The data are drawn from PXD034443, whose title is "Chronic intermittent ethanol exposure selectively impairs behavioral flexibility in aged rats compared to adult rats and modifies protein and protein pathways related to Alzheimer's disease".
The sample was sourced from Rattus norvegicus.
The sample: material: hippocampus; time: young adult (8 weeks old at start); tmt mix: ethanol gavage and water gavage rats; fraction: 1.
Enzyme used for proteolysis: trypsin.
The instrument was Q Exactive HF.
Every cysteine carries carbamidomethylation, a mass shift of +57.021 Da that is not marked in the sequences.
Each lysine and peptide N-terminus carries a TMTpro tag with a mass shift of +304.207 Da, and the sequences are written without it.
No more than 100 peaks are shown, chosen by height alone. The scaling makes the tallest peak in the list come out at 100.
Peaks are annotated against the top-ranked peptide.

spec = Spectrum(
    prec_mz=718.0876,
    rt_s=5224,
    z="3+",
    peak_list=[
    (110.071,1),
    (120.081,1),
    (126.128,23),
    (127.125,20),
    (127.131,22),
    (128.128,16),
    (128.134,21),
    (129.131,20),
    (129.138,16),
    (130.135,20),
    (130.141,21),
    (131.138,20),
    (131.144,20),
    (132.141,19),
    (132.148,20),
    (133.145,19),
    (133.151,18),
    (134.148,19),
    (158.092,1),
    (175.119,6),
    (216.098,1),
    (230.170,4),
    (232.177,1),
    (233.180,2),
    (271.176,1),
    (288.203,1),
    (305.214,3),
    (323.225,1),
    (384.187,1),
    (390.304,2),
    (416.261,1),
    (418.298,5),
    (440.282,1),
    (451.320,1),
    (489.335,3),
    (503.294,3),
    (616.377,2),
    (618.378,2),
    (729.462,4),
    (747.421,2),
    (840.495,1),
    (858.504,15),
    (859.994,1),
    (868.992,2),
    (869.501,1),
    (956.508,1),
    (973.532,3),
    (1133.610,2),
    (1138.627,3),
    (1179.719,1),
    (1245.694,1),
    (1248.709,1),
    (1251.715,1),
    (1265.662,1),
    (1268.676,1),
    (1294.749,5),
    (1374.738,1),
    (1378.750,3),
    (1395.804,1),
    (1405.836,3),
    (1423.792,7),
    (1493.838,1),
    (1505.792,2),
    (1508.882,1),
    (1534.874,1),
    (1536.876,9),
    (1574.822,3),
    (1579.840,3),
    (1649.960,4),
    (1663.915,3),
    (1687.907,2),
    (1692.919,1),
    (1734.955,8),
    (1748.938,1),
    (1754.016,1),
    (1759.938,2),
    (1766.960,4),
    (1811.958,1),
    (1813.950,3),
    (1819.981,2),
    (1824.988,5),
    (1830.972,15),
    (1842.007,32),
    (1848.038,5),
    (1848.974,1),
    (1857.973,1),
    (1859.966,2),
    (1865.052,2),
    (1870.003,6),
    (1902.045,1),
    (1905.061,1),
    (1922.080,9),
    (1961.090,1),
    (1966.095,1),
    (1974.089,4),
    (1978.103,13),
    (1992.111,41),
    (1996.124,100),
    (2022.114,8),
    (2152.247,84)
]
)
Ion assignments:
y1: 175.119
y2: 288.203
y3: 416.261
y4: 503.294
y5: 616.377
y6: 729.462
y7: 858.504
y8: 973.532
y9: 1405.836
y10: 1534.874
y11: 1663.915
y12: 1734.955
b1: 418.298
b2: 489.335
b3: 618.378
b4: 747.421
b5: 1179.719
b6: 1294.749
b7: 1423.792
b8: 1536.876
b9: 1649.960
b10^2: 868.992
b11: 1865.052
y1-NH3: 158.092
y2-NH3: 271.176
y7-H2O: 840.495
y8-NH3: 956.508
b10-H2O^2: 859.994
b11-NH3: 1848.038
a1: 390.304
a7: 1395.804
a8: 1508.882
precursor: 2152.247
intact tag: 305.214
tag reporter: 126.128
tag reporter: 127.125
tag reporter: 127.131
tag reporter: 128.128
tag reporter: 128.134
tag reporter: 129.131
tag reporter: 129.138
tag reporter: 130.135
tag reporter: 130.141
tag reporter: 131.138
tag reporter: 131.144
tag reporter: 132.141
tag reporter: 132.148
tag reporter: 133.145
tag reporter: 133.151
tag reporter: 134.148
b10^2 M+1: 869.501
Shortlist:
#1 LAEEKDELLSQIR: 99%
Modifications: only the fixed ones
Formula: C82[13C]14H164N20[15N]4O30
Calculated mass: 2151.2396 Da
Matched intensity: 63%
Cleavages seen: 12 of 12
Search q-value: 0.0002
Protein match: Leucine-rich repeat flightless-interacting protein 2 (Lrrfip2, Q4V7E8)
Position in protein: 289-301
Protein's organism: Rattus norvegicus
Measured neutral mass: 2151.241 Da
Stretches of unproven order: none